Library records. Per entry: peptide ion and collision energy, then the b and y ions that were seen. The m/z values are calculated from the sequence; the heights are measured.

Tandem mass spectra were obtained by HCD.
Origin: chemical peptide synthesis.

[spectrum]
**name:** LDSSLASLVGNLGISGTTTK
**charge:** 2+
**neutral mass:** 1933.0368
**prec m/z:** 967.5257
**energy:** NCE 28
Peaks
147.113; 4 "y1" | 229.118; 9 "b2" | 248.160; 5 "y2" | 316.150; 5 "b3" | 349.208; 6 "y3" |
403.182; 8 "b4" | 507.277; 11 "y5" | 516.266; 11 "b5" | 587.304; 8 "b6" | 594.309; 26 "y6" |
674.336; 8 "b7" | 707.393; 6 "y7" | 764.415; 33 "y8" | 787.420; 9 "b8" | 877.499; 11 "y9" |
886.488; 10 "b9" | 991.542; 15 "y10" | 1048.563; 100 "y11" | 1057.552; 3 "b11" | 1147.632; 58 "y12" |
1170.636; 5 "b12" | 1260.716; 21 "y13" | 1347.748; 41 "y14" | 1418.785; 29 "y15" | 1531.869; 4 "y16"

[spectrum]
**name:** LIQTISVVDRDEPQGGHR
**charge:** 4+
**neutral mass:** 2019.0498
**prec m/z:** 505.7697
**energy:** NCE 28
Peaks
175.119; 10 "y1" | 213.614; 2 "y4++" | 227.175; 35 "b2" | 326.170; 19 "y6++" | 355.234; 10 "b3" |
369.199; 5 "y3" | 422.538; 3 "y11+++" | 426.221; 26 "y4" | 455.560; 4 "y12+++" | 456.282; 4 "b4" |
484.571; 11 "y13+++" | 522.266; 9 "y14+++" | 526.255; 10 "y9++" | 554.279; 3 "y5" | 555.948; 3 "y15+++" |
583.768; 20 "y10++" | 598.634; 24 "y16+++" | 633.303; 64 "y11++" | 636.329; 10 "y17+++" | 651.332; 13 "y6" |
682.837; 27 "y12++" | 726.353; 100 "y13++" | 782.895; 25 "y14++" | 833.419; 8 "y15++"

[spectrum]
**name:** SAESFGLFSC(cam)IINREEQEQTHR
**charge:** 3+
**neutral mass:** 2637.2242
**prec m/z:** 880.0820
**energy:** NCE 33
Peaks
159.076; 36 "b2" | 175.119; 30 "y1" | 288.119; 20 "b3" | 375.151; 7 "b4" | 776.895; 9 "y12++" |
798.385; 6 "y6" | 856.910; 12 "y13++" | 900.426; 58 "y14++" | 973.961; 71 "y15++" | 1030.503; 28 "y16++" |
1059.013; 100 "y17++" | 1132.547; 32 "y18++" | 1176.063; 43 "y19++"

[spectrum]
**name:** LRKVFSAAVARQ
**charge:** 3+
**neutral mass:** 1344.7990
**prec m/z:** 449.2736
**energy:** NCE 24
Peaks
147.076; 6 "y1" | 237.145; 12 "y4++" | 249.182; 2 "b4++" | 270.192; 4 "b2" | 272.664; 9 "y5++" |
303.178; 6 "y2" | 308.182; 5 "y6++" | 322.716; 20 "b5++" | 351.698; 4 "y7++" | 366.232; 18 "b6++" |
374.215; 82 "y3" | 398.287; 4 "b3" | 401.750; 44 "b7++" | 425.233; 2 "y8++" | 437.269; 53 "b8++" |
473.283; 100 "y4" | 486.803; 21 "b9++" | 497.356; 12 "b4" | 522.322; 1 "b10++" | 538.814; 1 "y10++" |
544.320; 91 "y5" | 600.372; 7 "b11++" | 615.357; 32 "y6" | 616.865; 1 "y11++" | 644.424; 15 "b5" |
702.389; 23 "y7" | 731.456; 6 "b6" | 802.493; 8 "b7" | 849.458; 2 "y8" | 873.531; 6 "b8"

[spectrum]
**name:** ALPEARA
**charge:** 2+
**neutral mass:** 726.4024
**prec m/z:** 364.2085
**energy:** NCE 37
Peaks
185.128; 7 "b2" | 246.156; 33 "y2" | 272.148; 13 "y5++" | 317.193; 79 "y3" | 446.236; 100 "y4" |
543.289; 45 "y5"

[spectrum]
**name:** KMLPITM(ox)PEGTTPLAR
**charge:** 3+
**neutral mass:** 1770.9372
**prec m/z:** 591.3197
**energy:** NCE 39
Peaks
175.119; 56 "y1" | 228.650; 9 "y4++" | 246.156; 8 "y2" | 260.143; 5 "b2" | 373.227; 33 "b3" |
456.293; 46 "y4" | 470.280; 21 "b4" | 471.256; 9 "y9++" | 557.341; 14 "y5" | 583.364; 13 "b5" |
608.309; 7 "b11++" | 658.388; 15 "y6" | 684.411; 8 "b6" | 715.410; 100 "y7" | 831.447; 12 "b7" |
844.452; 29 "y8" | 941.505; 87 "y9"

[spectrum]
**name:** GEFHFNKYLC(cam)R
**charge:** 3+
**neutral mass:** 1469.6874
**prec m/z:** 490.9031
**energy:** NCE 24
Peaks
175.119; 15 "y1" | 187.071; 34 "b2" | 306.152; 31 "y4++" | 335.150; 17 "y2" | 370.200; 15 "y5++" |
427.221; 17 "y6++" | 430.706; 7 "b7++" | 448.234; 86 "y3" | 500.755; 38 "y7++" | 512.238; 23 "b8++" |
568.780; 12 "b9++" | 569.285; 93 "y8++" | 611.297; 57 "y4" | 642.819; 100 "y9++" | 860.405; 12 "b7"

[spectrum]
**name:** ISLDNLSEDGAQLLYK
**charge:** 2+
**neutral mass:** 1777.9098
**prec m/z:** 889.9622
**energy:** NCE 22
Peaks
147.113; 11 "y1" | 201.123; 6 "b2" | 310.176; 36 "y2" | 314.207; 2 "b3" | 423.260; 20 "y3" |
429.234; 15 "b4" | 536.344; 13 "y4" | 543.277; 19 "b5" | 656.361; 25 "b6" | 664.403; 11 "y5" |
675.849; 2 "y12++" | 733.362; 3 "y13++" | 735.440; 4 "y6" | 743.393; 5 "b7" | 789.904; 26 "y14++" |
792.461; 18 "y7" | 833.420; 11 "y15++" | 872.436; 13 "b8" | 907.488; 26 "y8" | 987.463; 9 "b9" |
1036.531; 25 "y9" | 1044.484; 2 "b10" | 1115.521; 3 "b11" | 1123.563; 100 "y10" | 1236.647; 15 "y11" |
1243.580; 6 "b12" | 1350.690; 12 "y12" | 1356.664; 9 "b13" | 1465.717; 12 "y13" | 1469.748; 10 "b14" |
1578.801; 2 "y14" | 1632.812; 4 "b15" | 1665.833; 1 "y15"

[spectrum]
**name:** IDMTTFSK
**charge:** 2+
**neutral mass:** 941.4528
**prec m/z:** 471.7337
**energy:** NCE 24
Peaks
147.113; 2 "y1" | 229.118; 46 "b2" | 234.145; 5 "y2" | 357.678; 4 "y6++" | 360.159; 2 "b3" |
381.213; 5 "y3" | 461.206; 1 "b4" | 482.261; 11 "y4" | 583.309; 27 "y5" | 709.323; 1 "b6" |
714.349; 86 "y6" | 829.376; 100 "y7"

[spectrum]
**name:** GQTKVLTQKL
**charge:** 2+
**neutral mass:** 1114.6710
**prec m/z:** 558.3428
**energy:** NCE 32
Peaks
132.102; 6 "y1" | 186.087; 87 "b2" | 260.197; 100 "y2" | 287.135; 30 "b3" | 364.719; 2 "b7++" |
388.255; 12 "y3" | 415.230; 7 "b4" | 415.279; 5 "y7++" | 465.803; 25 "y8++" | 489.303; 39 "y4" |
492.795; 13 "b9++" | 514.298; 62 "b5" | 602.387; 37 "y5" | 627.382; 51 "b6" | 701.456; 46 "y6" |
728.430; 33 "b7" | 829.551; 31 "y7" | 856.489; 38 "b8" | 930.598; 56 "y8" | 984.584; 5 "b9"

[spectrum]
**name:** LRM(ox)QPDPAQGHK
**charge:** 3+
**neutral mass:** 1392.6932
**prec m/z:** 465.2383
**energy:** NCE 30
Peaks
147.113; 5 "y1" | 270.192; 2 "b2" | 273.147; 13 "b4++" | 284.172; 4 "y2" | 319.174; 67 "y6++" |
321.673; 8 "b5++" | 341.193; 7 "y3" | 379.187; 45 "b6++" | 417.228; 5 "b3" | 425.214; 8 "y8++" |
427.713; 3 "b7++" | 463.232; 5 "b8++" | 469.252; 9 "y4" | 540.289; 14 "y5" | 545.286; 53 "b4" |
637.342; 100 "y6" | 752.369; 4 "y7" | 757.366; 34 "b6" | 849.421; 6 "y8"

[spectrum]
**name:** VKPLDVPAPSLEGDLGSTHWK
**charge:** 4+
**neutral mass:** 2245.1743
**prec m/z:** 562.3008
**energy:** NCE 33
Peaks
147.113; 27 "y1" | 228.171; 10 "b2" | 325.223; 4 "b3" | 326.705; 4 "b6++" | 333.192; 19 "y2" |
358.180; 5 "y6++" | 375.231; 11 "b7++" | 414.722; 7 "y7++" | 470.251; 14 "y3" | 476.237; 51 "y13+++" |
500.746; 7 "y9++" | 532.267; 5 "y15+++" | 553.334; 25 "b5" | 565.267; 9 "y10++" | 571.299; 9 "y4" |
621.809; 16 "y11++" | 652.403; 39 "b6" | 658.331; 11 "y5" | 713.852; 100 "y13++" | 715.352; 46 "y6" |
749.370; 11 "y14++" | 797.897; 15 "y15++" | 820.493; 18 "b8" | 828.436; 13 "y7" | 943.463; 8 "y8" |
1000.485; 23 "y9" | 1129.527; 16 "y10" | 1329.643; 7 "y12"

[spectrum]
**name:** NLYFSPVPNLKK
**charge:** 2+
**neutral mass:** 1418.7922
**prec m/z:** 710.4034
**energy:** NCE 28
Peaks
147.113; 7 "y1" | 228.134; 76 "b2" | 275.208; 8 "y2" | 388.292; 3 "y3" | 391.198; 100 "b3" |
398.258; 3 "y7++" | 441.774; 8 "y8++" | 502.335; 1 "y4" | 515.308; 4 "y9++" | 538.266; 12 "b4" |
596.840; 49 "y10++" | 599.388; 61 "y5" | 625.298; 11 "b5" | 653.382; 9 "y11++" | 698.456; 4 "y6" |
722.351; 2 "b6" | 795.509; 81 "y7" | 821.419; 5 "b7" | 882.541; 83 "y8" | 918.472; 2 "b8" |
1029.609; 99 "y9" | 1032.515; 1 "b9" | 1145.599; 3 "b10" | 1192.672; 60 "y10" | 1273.694; 1 "b11"

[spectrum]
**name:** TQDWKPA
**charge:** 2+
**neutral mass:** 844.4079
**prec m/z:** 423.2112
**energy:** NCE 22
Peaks
187.108; 30 "y2" | 230.114; 67 "b2" | 315.203; 12 "y3" | 345.140; 23 "b3" | 372.687; 10 "y6++" |
501.282; 18 "y4" | 616.309; 100 "y5"